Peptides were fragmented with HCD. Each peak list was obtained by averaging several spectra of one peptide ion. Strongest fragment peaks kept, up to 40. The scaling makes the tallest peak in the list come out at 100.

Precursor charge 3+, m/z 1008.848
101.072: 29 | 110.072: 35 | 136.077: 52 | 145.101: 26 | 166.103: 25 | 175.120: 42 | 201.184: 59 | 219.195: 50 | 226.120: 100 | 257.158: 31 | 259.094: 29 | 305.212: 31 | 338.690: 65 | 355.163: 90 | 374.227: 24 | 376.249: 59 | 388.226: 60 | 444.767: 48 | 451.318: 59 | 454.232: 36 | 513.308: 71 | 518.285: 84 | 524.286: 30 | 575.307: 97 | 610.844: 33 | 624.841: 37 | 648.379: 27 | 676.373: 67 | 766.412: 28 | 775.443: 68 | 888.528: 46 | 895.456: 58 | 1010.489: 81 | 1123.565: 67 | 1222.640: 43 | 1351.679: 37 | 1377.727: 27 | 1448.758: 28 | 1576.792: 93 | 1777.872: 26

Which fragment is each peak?
* 175.120 = y1 +R
* 524.286 = y4 +TTF
* 766.412 = y6 +LE
* 895.456 = y7 +E
* 1010.489 = y8 +D
* 1123.565 = y9 +I
* 1222.640 = y10 +V
* 1351.679 = y11 +E
* 1576.792 = y13 +PQ
* 376.249 = b1 +(itraq8)-A
* 513.308 = b2 +H
* 257.158 = b2++
* 676.373 = b3 +Y
* 338.690 = b3++
* 775.443 = b4 +V
* 388.226 = b4++
* 888.528 = b5 +L
* 444.767 = b5++
* 518.285 = b6++ +M(ox)
* 575.307 = b7++ +N
* 624.841 = b8++ +V
* 1377.727 = b9 +E
* 1448.758 = b10 +A
* 648.379 = a3
* 226.120 = PQ internal
* 355.163 = PQE internal
* 454.232 = PQEV internal
* 101.072 = immonium Q
* 110.072 = immonium H
* 136.077 = immonium Y
* 305.212 = whole tag

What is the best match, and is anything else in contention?
  (itraq8)-AHYVLM(ox)NVEAPQEVIDELETTFR: 0.99

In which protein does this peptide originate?
Small ribosomal subunit protein bS6 (rpsF, P02358), residues 57 to 79.

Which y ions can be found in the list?
y1, y4, y6, y7, y8, y9, y10, y11 and y13.

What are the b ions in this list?
b1, b2, b3, b4, b5, b6, b7, b8, b9 and b10.

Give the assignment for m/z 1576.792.
Identity of m/z 1576.792: y13 - the last 13 residues (PQEVIDELETTFR), charge 1+.